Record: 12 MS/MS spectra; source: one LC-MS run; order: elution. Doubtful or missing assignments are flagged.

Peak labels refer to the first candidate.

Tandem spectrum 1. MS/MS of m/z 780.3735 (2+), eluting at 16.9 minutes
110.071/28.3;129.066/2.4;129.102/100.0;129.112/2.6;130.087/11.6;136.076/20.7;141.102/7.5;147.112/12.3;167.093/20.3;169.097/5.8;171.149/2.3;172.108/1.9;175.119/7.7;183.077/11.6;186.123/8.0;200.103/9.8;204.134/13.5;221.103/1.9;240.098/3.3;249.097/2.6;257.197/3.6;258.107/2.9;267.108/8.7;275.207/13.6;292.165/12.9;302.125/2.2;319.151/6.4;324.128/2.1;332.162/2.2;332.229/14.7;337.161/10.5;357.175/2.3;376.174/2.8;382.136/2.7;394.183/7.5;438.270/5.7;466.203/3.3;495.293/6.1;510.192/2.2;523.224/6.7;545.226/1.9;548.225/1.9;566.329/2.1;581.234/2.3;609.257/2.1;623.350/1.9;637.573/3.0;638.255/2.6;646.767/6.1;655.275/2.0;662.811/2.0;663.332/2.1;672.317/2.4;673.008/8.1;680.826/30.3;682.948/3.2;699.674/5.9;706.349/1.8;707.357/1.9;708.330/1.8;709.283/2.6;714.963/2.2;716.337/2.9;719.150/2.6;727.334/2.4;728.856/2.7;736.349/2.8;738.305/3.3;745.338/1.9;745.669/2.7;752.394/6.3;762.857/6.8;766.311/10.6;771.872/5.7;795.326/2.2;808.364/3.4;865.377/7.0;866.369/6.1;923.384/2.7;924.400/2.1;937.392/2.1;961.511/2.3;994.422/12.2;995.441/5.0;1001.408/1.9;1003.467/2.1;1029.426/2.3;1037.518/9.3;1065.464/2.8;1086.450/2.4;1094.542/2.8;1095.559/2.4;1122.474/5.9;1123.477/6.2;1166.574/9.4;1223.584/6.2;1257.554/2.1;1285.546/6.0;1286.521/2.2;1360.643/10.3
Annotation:
- 147.112: y1 +K
- 275.207: y2 +K
- 438.270: y3 +Y
- 566.329: y4 +Q
- 752.394: y5 +E(+57.02)
- 1094.542: y8 +DQV
- 1223.584: y9 +E
- 1360.643: y10 +H
- 680.826: y10^2+
- 200.103: b2 +AQ
- 337.161: b3 +H
- 466.203: b4 +E
- 581.234: b5 +D
- 709.283: b6 +Q
- 808.364: b7 +V
- 994.422: b8 +E(+57.02)
- 1122.474: b9 +Q
- 1285.546: b10 +Y
- 129.102: y1-H2O
- 130.087: y1-NH3
- 257.197: y2-H2O
- 961.511: y7-H2O
- 672.317: y10-NH3^2+
- 736.349: y11-NH3^2+
- 183.077: b2-NH3
- 319.151: b3-H2O
- 172.108: a2
- 1257.554: a10
- 382.136: HED internal
- 510.192: QHED internal
- 110.071: imm. H
- 136.076: imm. Y
- 1123.477: b9 13C
Shortlist:
- AQHEDQVE(+57.02)QYKK | 40%
- AQH(+57.02)EDQVEQYKK | 25%
- AQHE(+57.02)DQVEQYKK | 5%
- other | 30%
Positional isomers that this scan does not fully resolve.
Precursor neutral mass: 1558.732 Da

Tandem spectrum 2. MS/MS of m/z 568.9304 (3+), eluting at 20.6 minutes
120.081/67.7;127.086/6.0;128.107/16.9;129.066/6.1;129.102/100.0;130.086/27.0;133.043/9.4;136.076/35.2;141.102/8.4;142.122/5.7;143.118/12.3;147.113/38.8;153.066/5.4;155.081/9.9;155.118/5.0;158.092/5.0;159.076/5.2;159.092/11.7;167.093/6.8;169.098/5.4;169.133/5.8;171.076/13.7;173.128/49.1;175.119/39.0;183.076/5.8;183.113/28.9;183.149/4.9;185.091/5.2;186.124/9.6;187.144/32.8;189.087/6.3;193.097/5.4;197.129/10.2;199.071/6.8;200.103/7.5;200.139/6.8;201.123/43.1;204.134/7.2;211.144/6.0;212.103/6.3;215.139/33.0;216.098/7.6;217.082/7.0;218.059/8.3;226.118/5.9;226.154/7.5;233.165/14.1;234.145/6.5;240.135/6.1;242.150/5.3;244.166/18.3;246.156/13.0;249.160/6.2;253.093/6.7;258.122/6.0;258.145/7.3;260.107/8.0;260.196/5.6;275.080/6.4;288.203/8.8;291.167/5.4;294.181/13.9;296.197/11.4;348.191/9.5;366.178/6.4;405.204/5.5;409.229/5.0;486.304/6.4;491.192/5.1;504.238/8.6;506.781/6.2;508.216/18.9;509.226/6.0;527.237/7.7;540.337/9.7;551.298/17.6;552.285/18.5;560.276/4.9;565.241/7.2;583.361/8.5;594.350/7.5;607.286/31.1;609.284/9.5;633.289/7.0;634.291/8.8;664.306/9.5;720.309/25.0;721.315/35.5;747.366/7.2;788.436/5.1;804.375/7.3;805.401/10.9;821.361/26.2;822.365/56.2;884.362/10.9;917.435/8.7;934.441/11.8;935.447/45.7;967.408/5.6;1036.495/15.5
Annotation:
- 147.113: y1 +K
- 234.145: y2 +S
- 348.191: y3 +N
- 508.216: y4 +C(+57.02)
- 607.286: y5 +V
- 527.237: b4
- 884.362: b8
- 129.102: y1-H2O
- 130.086: y1-NH3
- 491.192: y4-NH3
- 509.226: b4-H2O
- 967.408: b9-H2O
- 120.081: imm. F
- 133.043: imm. C(cam)
Shortlist:
- (+57.02)-FNAHGDANTIVC(+57.02)NSK | 70%
- other | 30%
Precursor neutral mass: 1703.769 Da

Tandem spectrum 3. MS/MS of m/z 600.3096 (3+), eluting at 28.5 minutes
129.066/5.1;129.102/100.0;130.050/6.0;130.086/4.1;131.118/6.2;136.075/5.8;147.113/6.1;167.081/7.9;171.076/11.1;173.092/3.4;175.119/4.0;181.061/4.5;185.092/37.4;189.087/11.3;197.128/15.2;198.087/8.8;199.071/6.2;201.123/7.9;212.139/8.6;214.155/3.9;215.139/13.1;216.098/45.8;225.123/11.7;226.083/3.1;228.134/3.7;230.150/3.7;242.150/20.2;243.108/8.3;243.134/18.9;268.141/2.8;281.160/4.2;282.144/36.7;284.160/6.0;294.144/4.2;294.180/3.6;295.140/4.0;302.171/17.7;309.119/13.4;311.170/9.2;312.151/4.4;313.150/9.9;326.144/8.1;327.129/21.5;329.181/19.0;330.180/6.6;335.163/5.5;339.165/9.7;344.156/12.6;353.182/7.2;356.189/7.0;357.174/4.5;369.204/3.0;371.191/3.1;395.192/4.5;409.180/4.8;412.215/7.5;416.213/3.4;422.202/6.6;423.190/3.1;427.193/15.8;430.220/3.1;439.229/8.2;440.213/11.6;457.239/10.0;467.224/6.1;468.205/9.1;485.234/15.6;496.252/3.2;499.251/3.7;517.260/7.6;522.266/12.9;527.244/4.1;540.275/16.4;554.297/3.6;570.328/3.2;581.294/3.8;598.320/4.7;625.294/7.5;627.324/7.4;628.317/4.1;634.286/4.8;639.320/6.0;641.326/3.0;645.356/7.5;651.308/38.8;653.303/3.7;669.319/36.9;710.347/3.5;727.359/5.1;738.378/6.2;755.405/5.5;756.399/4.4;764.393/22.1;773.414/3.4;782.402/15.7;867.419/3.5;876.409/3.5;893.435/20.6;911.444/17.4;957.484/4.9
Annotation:
- 147.113: y1 +K
- 294.180: y2 +F
- 457.239: y3 +Y
- 554.297: y4 +P
- 641.326: y5 +S
- 639.320: b5
- 129.102: y1-H2O
- 130.086: y1-NH3
- 440.213: y3-NH3
- 268.141: b2-NH3
- 136.075: imm. Y
Shortlist:
- QRPAE(+57.02)IKDYSPYFK | 25%
- (+57.02)-QRPAEIKDYSPYFK | 5%
- QRPAEIK(+57.02)DYSPYFK | 5%
- other | 65%
Positional isomers that this scan does not fully resolve.
Precursor neutral mass: 1797.907 Da

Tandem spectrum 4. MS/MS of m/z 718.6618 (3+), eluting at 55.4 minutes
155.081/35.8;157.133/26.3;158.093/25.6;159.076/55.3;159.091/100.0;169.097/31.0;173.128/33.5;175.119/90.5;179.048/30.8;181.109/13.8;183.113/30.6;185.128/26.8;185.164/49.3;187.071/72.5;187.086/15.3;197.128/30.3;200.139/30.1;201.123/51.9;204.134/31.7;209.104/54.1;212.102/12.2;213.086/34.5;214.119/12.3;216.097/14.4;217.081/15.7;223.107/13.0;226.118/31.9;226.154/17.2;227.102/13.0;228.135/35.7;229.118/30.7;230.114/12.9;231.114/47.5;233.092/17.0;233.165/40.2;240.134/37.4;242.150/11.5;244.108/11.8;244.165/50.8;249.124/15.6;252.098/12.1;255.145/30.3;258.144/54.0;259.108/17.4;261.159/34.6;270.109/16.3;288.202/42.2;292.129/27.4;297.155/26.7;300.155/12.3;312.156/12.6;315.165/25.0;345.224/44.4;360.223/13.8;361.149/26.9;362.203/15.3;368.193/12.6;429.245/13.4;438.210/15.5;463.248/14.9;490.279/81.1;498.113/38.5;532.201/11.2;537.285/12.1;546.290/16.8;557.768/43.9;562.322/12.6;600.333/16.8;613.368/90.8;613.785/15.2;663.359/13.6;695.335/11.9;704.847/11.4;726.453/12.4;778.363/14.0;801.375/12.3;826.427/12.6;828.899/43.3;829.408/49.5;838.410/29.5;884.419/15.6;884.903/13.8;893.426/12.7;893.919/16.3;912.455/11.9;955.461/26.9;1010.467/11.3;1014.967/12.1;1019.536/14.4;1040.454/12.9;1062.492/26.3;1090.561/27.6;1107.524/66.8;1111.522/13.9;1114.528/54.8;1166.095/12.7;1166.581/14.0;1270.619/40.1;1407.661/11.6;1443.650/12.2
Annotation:
- 175.119: y1 +R
- 288.202: y2 +L
- 345.224: y3 +G
- 1114.528: y9
- 557.768: y9^2+
- 1443.650: y12 +EAE
- 187.071: b2 +DA
- 300.155: b3 +L
- 1040.454: b11
- 158.093: y1-NH3
- 159.076: a2
Shortlist:
- DALDGPAAEAEPEH(+57.02)SFDGLR | 35%
- other | 65%
Precursor neutral mass: 2152.964 Da

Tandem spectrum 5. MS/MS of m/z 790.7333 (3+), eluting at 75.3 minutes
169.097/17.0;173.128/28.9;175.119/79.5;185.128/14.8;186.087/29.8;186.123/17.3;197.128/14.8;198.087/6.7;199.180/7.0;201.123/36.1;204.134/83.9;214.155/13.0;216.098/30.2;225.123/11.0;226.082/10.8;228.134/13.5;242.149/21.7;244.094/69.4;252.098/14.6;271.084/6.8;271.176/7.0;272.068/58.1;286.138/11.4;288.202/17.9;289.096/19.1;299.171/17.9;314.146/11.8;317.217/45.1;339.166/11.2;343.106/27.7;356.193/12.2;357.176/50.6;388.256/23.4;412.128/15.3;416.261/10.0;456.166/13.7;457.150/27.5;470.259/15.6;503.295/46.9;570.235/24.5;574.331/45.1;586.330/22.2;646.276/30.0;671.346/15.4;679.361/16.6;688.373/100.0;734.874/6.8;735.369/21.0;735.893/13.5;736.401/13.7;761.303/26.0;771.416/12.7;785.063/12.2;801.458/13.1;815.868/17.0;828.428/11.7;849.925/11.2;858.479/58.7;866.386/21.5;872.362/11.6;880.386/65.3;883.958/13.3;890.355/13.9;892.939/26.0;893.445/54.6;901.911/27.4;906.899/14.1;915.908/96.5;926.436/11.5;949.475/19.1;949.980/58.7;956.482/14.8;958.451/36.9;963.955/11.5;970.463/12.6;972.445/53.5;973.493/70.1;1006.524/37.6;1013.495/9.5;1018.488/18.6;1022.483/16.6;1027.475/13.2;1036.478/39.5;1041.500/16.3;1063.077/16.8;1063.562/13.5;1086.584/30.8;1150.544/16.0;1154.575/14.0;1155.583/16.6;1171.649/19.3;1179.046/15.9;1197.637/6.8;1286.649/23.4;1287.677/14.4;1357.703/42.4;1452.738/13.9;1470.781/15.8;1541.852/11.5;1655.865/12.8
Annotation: -
Shortlist: unknown
Precursor neutral mass: 2369.178 Da

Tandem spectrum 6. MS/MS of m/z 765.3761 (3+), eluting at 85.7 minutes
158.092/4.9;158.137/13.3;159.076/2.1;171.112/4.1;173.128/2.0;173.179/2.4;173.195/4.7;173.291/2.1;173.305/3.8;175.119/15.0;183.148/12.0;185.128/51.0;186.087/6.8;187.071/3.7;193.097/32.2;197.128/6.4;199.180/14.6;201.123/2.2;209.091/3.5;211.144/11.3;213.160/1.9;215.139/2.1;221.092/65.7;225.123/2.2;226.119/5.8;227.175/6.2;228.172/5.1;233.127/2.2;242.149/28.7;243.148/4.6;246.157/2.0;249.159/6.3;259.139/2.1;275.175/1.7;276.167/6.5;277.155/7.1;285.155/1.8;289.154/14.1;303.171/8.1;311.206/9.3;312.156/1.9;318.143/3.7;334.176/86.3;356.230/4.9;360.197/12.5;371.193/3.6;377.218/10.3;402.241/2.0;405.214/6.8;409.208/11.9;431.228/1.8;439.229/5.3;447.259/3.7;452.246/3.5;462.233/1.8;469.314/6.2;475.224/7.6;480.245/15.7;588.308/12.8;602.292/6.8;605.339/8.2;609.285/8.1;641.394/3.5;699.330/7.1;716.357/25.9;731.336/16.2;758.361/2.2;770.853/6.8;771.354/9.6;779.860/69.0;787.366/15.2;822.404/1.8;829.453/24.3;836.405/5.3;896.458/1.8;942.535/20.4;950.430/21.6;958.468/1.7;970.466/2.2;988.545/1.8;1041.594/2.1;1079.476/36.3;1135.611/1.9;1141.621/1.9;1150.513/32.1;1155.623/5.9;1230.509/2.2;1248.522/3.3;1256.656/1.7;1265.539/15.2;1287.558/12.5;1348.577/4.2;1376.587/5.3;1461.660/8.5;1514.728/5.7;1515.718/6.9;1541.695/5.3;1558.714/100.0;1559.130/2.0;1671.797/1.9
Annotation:
- 175.119: y1 +R
- 276.167: y2 +T
- 439.229: y3 +Y
- 602.292: y4 +Y
- 787.366: y6 +AN
- 950.430: y7 +Y
- 1079.476: y8 +E
- 1150.513: y9 +A
- 1265.539: y10 +D
- 185.128: b2 +AI
- 242.149: b3 +G
- 405.214: b4 +Y
- 158.092: y1-NH3
- 259.139: y2-NH3
- 1248.522: y10-NH3
- 377.218: a4
- 334.176: IGY internal
- 447.259: IGYL internal
Shortlist:
- AIGYLIPLM(+57.02)DAEYANYYTR | 45%
- other | 55%
Precursor neutral mass: 2293.106 Da

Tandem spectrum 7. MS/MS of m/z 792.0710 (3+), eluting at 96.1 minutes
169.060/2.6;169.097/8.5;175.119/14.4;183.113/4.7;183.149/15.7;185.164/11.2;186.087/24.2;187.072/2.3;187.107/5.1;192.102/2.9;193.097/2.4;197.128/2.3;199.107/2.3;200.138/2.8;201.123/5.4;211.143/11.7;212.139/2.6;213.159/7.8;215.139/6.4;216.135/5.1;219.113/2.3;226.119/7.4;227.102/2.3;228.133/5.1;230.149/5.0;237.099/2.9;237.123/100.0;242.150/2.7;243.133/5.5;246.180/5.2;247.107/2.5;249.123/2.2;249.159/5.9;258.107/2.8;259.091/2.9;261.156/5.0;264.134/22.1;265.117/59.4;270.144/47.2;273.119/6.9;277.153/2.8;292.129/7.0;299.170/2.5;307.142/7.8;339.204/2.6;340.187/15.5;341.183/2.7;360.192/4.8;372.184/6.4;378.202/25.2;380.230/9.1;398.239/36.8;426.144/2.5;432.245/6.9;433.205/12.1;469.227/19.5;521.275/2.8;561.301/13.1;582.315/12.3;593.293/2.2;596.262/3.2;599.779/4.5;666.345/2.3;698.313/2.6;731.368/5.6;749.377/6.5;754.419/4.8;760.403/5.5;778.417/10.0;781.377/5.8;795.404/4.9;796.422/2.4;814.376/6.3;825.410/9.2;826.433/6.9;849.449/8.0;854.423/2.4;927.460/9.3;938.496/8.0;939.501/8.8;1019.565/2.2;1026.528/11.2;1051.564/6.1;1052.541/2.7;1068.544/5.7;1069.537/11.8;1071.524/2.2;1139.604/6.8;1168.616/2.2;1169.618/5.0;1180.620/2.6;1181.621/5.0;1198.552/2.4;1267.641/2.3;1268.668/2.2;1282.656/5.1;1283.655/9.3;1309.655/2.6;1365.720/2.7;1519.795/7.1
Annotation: -
Shortlist: no confident match
Precursor neutral mass: 2373.191 Da

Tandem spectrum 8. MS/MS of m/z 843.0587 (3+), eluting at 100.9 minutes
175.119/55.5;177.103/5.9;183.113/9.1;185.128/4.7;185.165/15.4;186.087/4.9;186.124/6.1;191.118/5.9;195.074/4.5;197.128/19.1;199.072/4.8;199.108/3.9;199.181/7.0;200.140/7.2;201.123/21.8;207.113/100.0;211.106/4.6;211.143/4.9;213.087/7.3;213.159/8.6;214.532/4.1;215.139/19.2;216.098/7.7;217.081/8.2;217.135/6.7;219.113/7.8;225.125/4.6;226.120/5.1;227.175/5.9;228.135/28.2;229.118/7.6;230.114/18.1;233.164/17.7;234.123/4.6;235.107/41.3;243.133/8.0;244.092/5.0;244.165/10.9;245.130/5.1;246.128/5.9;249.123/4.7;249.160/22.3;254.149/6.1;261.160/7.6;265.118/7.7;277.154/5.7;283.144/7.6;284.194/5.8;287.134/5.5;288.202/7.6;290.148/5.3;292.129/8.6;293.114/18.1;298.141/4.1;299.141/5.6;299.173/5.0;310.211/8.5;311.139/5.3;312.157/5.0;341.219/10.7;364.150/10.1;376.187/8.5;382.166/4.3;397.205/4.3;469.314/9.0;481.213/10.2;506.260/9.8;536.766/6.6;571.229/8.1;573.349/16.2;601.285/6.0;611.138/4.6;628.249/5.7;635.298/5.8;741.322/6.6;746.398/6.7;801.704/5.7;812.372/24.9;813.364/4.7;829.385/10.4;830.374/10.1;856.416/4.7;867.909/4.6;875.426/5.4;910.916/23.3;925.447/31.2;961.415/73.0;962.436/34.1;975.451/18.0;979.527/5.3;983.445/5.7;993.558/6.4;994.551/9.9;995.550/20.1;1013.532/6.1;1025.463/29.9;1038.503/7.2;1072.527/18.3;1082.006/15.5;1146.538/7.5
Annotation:
- 175.119: y1 +R
- 573.349: y4 +ELR
- 829.385: y12^2+
- 910.916: y13^2+ +Y
- 1025.463: y15^2+ +TQ
- 1082.006: y16^2+ +L
- 1146.538: y17^2+ +E
- 235.107: b2 +AY
- 364.150: b3 +E
- 1038.503: y8-NH3
- 207.113: a2
- 506.260: LTQY internal
Shortlist:
- AYELTQYYFYEYGFDELRR via the M+1 peak | 90%
Protein match: Protein TASOR (TASOR, Q9UK61)
Location: 294-312
Precursor neutral mass: 2526.154 Da (M+1 peak)

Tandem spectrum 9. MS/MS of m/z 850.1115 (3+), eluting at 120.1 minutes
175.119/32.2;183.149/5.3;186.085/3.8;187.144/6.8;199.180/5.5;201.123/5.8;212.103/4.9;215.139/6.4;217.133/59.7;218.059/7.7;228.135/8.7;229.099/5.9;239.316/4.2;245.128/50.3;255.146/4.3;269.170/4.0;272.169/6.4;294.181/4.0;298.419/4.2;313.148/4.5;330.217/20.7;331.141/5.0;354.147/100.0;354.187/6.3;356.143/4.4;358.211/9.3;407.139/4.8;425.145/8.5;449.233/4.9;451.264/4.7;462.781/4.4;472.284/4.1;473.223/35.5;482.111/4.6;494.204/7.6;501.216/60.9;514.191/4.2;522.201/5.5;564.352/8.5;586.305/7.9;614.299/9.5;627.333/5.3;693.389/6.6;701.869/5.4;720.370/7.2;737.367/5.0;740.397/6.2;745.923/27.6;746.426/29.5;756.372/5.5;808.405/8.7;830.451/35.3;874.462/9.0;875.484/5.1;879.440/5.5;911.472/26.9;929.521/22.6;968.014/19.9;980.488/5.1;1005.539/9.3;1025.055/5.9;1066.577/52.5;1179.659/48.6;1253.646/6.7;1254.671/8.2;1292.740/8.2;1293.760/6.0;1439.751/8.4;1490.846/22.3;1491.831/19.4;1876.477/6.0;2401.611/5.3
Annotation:
- 175.119: y1 +R
- 451.264: y3 +YI
- 564.352: y4 +L
- 693.389: y5 +E
- 830.451: y6 +H
- 929.521: y7 +V
- 1066.577: y8 +H
- 1179.659: y9 +L
- 1292.740: y10 +I
- 1490.846: y12 +PT
- 745.923: y12^2+
- 911.472: y15^2+ +GC(+57.02)N
- 968.014: y16^2+ +I
- 354.147: b3 +C(+39.99)LP
- 501.216: b4 +F
- 614.299: b5 +I
- 229.099: a2
- 473.223: a4
- 586.305: a5
- 187.144: TI-CO internal
- 212.103: NP internal
- 215.139: TI internal
- 217.133: PF-CO internal
- 218.059: GC(+57.02) internal
- 245.128: PF internal
- 313.148: NPT internal
- 331.141: IGC(+57.02) internal
- 358.211: LPF internal
- 746.426: y12^2+ 13C
Shortlist:
- C(+39.99)LPFIIGC(+57.02)NPTILHVHELYIR | 70%
- other | 30%
Precursor neutral mass: 2547.313 Da

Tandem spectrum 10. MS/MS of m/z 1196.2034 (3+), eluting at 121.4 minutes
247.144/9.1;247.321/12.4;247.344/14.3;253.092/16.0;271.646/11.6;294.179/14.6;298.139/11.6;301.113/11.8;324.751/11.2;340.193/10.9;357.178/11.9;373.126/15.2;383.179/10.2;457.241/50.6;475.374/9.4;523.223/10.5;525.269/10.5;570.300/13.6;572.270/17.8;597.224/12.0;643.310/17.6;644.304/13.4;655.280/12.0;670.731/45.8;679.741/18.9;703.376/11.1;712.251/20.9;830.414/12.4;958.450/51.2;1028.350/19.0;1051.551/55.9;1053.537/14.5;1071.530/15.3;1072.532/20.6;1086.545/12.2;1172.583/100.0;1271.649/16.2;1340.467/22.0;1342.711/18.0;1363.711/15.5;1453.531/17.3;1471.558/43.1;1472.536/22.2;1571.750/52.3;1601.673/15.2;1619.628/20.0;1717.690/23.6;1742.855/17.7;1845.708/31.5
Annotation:
- 294.179: y2 +FK
- 457.241: y3 +Y
- 572.270: y4 +D
- 643.310: y5 +A
- 958.450: y8 +ESV
- 1071.530: y9 +I
- 1172.583: y10 +T
- 1271.649: y11 +V
- 1571.750: y14 +GEN
- 253.092: b2 +HD
- 597.224: b5 +SEQ
- 712.251: b6 +D
- 1028.350: b9 +NSD
- 679.741: b12^2+ +N(+0.98)NT
- 1471.558: b13 +I
- 1717.690: b15 +FV
- 1053.537: y9-H2O
- 1340.467: b12-H2O
- 670.731: b12-H2O^2+
- 1453.531: b13-H2O
- 247.144: FV internal
- 301.113: GEN internal
- 357.178: GLGE internal
Shortlist:
- HDSEQDNSDN(+0.98)NTIFVQGLGENVTIESVADYFK | 50%
- HDSEQDNSDNN(+0.98)TIFVQGLGENVTIESVADYFK | 45%
Positional isomers that this scan does not fully resolve.
Protein match: RNA-binding protein FUS (FUS, P35637)
Location: 275-306
Precursor neutral mass: 3585.588 Da

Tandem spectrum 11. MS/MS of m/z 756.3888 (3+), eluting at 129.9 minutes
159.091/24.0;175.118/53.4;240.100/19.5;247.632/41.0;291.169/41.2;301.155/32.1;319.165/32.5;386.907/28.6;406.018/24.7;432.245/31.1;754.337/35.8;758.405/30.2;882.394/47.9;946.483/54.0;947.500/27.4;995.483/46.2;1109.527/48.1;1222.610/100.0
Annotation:
- 175.118: y1 +R
- 754.337: y6
- 882.394: y7 +Q
- 995.483: y8 +L
- 1109.527: y9 +N
- 1222.610: y10 +L
- 319.165: b2 +(+42.01)-IY
- 432.245: b3 +L
- 946.483: b8
- 301.155: b2-H2O
- 291.169: a2
Shortlist:
- (+42.01)-IYLTADNLVLNLQDESFTR | 75%
- other | 25%
Precursor neutral mass: 2266.145 Da

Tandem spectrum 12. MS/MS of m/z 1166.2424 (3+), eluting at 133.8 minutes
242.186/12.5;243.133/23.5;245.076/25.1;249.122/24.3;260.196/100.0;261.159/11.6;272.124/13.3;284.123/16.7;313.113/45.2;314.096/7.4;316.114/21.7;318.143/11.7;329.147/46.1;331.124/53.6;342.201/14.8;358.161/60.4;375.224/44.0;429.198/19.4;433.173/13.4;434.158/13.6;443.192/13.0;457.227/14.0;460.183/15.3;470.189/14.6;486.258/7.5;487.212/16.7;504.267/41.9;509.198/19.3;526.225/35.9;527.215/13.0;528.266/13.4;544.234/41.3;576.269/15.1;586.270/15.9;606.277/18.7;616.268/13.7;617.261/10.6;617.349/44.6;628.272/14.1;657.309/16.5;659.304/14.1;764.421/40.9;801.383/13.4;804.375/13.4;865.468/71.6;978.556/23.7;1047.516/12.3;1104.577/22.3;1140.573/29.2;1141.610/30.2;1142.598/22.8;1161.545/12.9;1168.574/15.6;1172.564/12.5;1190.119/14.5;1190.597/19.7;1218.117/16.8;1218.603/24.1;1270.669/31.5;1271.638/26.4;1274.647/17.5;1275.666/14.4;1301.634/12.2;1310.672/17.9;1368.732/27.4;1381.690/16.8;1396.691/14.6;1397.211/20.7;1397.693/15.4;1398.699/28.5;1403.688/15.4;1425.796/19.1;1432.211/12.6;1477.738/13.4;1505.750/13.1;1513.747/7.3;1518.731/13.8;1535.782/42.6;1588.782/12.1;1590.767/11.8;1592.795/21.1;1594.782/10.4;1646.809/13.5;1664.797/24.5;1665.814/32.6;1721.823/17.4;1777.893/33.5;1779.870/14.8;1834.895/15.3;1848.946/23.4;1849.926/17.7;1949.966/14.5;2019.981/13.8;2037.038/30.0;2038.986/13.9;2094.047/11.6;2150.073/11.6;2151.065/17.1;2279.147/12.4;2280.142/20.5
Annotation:
- 260.196: y2 +LK
- 375.224: y3 +D
- 504.267: y4 +E
- 617.349: y5 +L
- 764.421: y6 +F
- 865.468: y7 +T
- 978.556: y8 +I
- 1141.610: y9 +Y
- 1270.669: y10 +E
- 1398.699: y11 +Q
- 1592.795: y12 +H(+57.02)
- 1721.823: y13 +E
- 1834.895: y14 +L
- 2094.047: y17 +STA
- 1047.516: y17^2+
- 1168.574: y19^2+ +EL
- 1218.117: y20^2+ +V
- 1274.647: y21^2+ +L
- 1396.691: y23^2+ +DE
- 1432.211: y24^2+ +A
- 1505.750: y25^2+ +F
- 272.124: b3 +GVD
- 487.212: b5 +NT
- 1161.545: b11
- 1403.688: b13 +EL
- 242.186: y2-H2O
- 486.258: y4-H2O
- 1381.690: y11-NH3
- 470.189: b5-NH3
- 616.268: b6-H2O
- 617.261: b6-NH3
- 313.113: DNT-H2O internal
- 316.114: ADE internal
- 329.147: VDN internal
- 331.124: DNT internal
- 342.201: ELV internal
- 358.161: DEL internal
- 429.198: ADEL internal
- 457.227: DELV internal
Shortlist:
- GVDNTFADELVELSTALEH(+57.02)QEYITFLEDLK | 40%
- GVDNTFADELVE(+57.02)LSTALEHQEYITFLEDLK | 20%
- other | 40%
Positional isomers that this scan does not fully resolve.
Precursor neutral mass: 3495.705 Da

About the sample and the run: The sample was taken from Homo sapiens. Cells lysed in urea/thiourea/CHAPS buffer, proteins stacked in acrylamide gel, in-gel trypsin digestion; label-free LC-MS on Ultimate 3000 RSLC with 2 h gradient and Q Exactive Plus, data-dependent top10; MaxQuant LFQ. Conditions of this sample: strain: HBLAK; material: cultured cells; genotype: empty vector control; health: benign urothelial; medium: CnT-Prime epithelial culture medium. Proteins were subjected to digestion with trypsin. Ion dissociation was performed by HCD.